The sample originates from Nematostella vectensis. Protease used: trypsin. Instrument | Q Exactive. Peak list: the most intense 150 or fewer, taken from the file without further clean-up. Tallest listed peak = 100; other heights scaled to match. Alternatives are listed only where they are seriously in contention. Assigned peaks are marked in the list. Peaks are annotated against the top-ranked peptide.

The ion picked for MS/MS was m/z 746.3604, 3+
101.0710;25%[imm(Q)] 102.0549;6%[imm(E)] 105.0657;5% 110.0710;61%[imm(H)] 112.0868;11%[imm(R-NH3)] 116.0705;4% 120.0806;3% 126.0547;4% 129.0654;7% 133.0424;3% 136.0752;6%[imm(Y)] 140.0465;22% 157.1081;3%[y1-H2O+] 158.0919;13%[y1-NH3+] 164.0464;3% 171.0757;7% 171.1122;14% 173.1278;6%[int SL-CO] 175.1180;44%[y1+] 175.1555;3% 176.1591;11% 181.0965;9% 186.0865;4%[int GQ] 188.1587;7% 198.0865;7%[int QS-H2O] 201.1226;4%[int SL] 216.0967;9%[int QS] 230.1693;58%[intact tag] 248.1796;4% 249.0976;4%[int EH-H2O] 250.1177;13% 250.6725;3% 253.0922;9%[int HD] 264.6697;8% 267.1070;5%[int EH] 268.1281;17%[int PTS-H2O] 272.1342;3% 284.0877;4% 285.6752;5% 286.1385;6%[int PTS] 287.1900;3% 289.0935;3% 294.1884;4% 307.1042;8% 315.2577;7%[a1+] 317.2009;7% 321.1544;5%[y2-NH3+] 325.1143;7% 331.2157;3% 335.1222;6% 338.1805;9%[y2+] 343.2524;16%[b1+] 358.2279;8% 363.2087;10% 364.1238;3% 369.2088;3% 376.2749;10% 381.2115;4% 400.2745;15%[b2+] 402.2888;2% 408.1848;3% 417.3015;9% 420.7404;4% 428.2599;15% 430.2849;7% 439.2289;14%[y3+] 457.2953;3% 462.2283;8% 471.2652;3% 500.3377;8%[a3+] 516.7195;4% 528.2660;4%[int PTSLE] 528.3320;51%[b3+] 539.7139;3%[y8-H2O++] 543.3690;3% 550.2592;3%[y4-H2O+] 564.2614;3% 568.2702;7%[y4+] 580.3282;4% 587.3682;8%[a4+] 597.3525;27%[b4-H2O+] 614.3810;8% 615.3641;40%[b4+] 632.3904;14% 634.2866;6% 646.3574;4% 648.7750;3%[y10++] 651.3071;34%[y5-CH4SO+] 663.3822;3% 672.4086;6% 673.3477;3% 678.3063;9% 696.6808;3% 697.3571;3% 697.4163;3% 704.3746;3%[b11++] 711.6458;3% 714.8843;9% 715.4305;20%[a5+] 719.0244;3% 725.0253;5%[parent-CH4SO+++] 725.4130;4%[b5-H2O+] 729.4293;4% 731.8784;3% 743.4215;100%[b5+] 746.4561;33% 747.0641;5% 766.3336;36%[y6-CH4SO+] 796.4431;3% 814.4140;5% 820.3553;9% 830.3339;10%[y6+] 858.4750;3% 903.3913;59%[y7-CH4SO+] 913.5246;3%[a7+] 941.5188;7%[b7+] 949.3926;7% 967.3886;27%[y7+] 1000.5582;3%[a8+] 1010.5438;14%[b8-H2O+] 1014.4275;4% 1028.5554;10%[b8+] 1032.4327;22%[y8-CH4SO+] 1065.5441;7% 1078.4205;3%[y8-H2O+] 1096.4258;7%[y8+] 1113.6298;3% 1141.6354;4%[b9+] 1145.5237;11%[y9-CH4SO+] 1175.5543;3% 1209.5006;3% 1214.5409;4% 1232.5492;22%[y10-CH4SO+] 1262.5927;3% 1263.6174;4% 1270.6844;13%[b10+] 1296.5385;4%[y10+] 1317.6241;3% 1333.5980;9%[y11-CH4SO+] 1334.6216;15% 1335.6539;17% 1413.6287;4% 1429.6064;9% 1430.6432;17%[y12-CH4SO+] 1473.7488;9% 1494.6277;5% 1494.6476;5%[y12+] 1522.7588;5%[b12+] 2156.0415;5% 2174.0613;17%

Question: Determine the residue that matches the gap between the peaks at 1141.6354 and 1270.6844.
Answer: Between the peaks lies a gap of 129.0490, matching glutamate (E), for which the residue mass is 129.0426.

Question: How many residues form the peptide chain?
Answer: Residue count: 17.

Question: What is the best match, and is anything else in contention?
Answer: (tmt)-LGQSQPTSLEHDM(ox)ETYR
Probability correct: 99%